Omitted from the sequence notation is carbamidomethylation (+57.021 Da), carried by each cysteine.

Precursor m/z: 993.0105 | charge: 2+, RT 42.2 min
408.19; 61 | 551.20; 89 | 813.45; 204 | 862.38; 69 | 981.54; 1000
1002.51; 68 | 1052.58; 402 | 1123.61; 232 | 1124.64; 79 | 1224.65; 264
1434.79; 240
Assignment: TGGGYDPLTAAPAPITAQQR, 90%
Modified residues: none
Formula: C86H137N25O29
Calculated monoisotopic mass: 1984.0014 Da
Matched intensity: 92%
Cleavages seen: 6 of 19
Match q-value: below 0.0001
Protein match: Aspartate--tRNA(Asp/Asn) ligase (aspS, A0A9R0U866)
Assignments:
m/z 981.54: y9
m/z 1052.58: y10
m/z 1224.65: y12
m/z 1434.79: y14
m/z 1123.61: y11
m/z 813.45: y7
m/z 551.20: b6
m/z 862.38: b9

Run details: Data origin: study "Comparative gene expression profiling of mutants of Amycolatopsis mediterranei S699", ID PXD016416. The sample material stems from Amycolatopsis mediterranei S699. Sample details: material: cells. Protein cleavage by trypsin. Note that the instrument was Q Exactive.